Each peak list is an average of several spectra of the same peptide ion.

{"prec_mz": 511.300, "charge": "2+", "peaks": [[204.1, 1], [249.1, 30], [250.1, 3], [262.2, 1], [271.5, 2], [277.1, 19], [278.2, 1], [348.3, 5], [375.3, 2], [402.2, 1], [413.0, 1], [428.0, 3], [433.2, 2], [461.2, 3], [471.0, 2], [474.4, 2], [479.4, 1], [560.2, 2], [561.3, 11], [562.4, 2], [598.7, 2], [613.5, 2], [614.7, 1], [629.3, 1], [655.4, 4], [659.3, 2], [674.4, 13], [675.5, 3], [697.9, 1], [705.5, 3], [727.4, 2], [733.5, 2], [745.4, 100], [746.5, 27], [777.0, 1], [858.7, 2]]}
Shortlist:
1. YIALSVLDK	0.99
Mods: none
Calculated mass: 1020.5855 Da
Species: Schizosaccharomyces pombe
Residues the ladder does not order: S5-K9
Peak identities:
y7: 745.4
a2: 249.1
y7 iso1: 746.5
b2: 277.1
y6: 674.4
y5: 561.3
b3: 348.3
y6 iso1: 675.5
b4: 461.2
y8: 858.7
a4: 433.2
y5 iso1: 562.4

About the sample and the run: This one is from Schizosaccharomyces pombe. The fragmentation method was CID. Fragment tolerance: 0.5 m/z.